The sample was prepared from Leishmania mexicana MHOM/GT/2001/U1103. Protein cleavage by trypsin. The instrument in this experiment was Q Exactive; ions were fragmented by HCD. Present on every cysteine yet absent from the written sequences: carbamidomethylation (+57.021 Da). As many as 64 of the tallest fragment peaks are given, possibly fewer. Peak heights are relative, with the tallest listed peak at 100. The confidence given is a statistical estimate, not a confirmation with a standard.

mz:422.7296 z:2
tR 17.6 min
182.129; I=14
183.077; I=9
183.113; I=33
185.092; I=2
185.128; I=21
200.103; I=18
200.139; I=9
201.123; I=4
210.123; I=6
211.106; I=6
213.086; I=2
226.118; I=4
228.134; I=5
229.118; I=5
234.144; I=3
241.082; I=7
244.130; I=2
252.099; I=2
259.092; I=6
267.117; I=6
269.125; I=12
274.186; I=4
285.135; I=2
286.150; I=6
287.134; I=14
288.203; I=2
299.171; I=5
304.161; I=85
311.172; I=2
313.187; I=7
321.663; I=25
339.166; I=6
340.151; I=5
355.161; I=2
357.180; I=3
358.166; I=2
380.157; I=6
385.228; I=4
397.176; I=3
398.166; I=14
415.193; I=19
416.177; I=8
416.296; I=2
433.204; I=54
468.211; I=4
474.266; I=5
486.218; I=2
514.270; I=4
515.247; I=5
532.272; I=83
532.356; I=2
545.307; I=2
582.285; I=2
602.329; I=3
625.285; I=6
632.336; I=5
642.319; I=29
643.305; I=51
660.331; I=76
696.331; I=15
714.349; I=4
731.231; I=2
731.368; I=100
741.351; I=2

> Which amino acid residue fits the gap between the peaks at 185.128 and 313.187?
The interval measures 128.059 and matches glutamine (Q), residue mass 128.059.

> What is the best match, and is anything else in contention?
LAQVEER
Confidence in the match: 0.99
Other contenders: none

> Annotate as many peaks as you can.
m/z 304.161: y2
m/z 433.204: y3
m/z 532.272: y4
m/z 660.331: y5
m/z 731.368: y6
m/z 185.128: b2
m/z 313.187: b3
m/z 286.150: y2-H2O
m/z 287.134: y2-NH3
m/z 415.193: y3-H2O
m/z 416.177: y3-NH3
m/z 515.247: y4-NH3
m/z 642.319: y5-H2O
m/z 643.305: y5-NH3
m/z 321.663: y5-H2O²⁺
m/z 357.180: y6-H2O²⁺
m/z 200.103: int. AQ
m/z 200.139: int. QV-CO
m/z 201.123: int. VE-CO
m/z 211.106: int. VE-H2O
m/z 228.134: int. QV
m/z 229.118: int. VE
m/z 241.082: int. EE-H2O
m/z 259.092: int. EE
m/z 299.171: int. AQV
m/z 486.218: int. QVEE

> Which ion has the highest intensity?
m/z 731.368 represents y6, namely the last 6 residues (AQVEER), charge 1+.